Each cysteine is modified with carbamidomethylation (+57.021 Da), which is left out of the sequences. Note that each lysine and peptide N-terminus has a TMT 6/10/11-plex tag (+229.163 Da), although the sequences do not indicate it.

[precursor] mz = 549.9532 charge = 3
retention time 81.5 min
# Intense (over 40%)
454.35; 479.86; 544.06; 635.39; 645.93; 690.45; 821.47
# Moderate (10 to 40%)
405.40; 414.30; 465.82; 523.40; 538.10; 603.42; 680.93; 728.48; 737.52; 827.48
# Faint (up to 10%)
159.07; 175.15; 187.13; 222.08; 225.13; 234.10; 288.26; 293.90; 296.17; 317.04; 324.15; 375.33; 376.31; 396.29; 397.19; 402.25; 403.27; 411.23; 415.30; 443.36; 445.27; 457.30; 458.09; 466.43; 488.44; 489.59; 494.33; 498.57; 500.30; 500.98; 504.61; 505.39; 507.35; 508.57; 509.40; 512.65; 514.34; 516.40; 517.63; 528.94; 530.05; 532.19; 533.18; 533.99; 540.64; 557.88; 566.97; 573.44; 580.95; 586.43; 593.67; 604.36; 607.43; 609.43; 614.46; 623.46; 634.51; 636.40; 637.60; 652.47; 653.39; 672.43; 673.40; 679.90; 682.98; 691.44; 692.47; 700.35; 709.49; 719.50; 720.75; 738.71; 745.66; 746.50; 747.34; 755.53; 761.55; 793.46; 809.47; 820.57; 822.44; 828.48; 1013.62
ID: NSGFWHSSLIDR
P(correct): 0.99
Mods: only the fixed ones
Elemental formula: C71[13C]4H111N20[15N]O21
Share of listed intensity explained: 64%
Cleavages seen: 10 of 11
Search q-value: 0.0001
Protein: Torsin-1A (TOR1A, O14656)
Precursor neutral mass: 1646.838 Da
Stretches of unproven order: N1-S2
Ion assignments:
- y(1) +R, 175.15
- y(4) +LID, 516.40
- y(5) +S, 603.42
- y(6) +S, 690.45
- y(7) +H, 827.48
- y(7)++, 414.30
- y(8) +W, 1013.62
- y(8)++, 507.35
- y(10)++ +GF, 609.43
- b(3) +NSG, 488.44
- b(4) +F, 635.39
- b(5) +W, 821.47
- b(6)++ +H, 479.86
- b(7)++ +S, 523.40
- b(8)++ +S, 566.97
- b(9)++ +L, 623.46
- b(10)++ +I, 679.90
- b(11)++ +D, 737.52
- y(6)-H2O, 672.43
- y(7)-H2O, 809.47
- y(7)-H2O++, 405.40
- b(9)-H2O++, 614.46
- b(11)-H2O++, 728.48
- precursor-H2O+++, 544.06
- b(3) M+1, 489.59
- y(5) M+1, 604.36
- b(4) M+1, 636.40
- y(6)-H2O M+1, 673.40
- y(6) M+1, 691.44
- b(5) M+1, 822.44
- y(7) M+1, 828.48

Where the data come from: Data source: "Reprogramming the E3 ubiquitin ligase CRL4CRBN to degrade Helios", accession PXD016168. Sample origin: Homo sapiens. The sample: run type: fraction series; strain: Jurkat; material: cells; health: T-cell acute lymphoblastic leukemia cell line; time: 4 hours; tmt channels: vehicle (DMSO) x3, ALV1 1 µM, ALV2 1 µM; fraction: 21. The enzyme used for digestion was trypsin. Measured on Orbitrap Fusion Lumos (CID). Fragment m/z values are accurate only to about 0.5.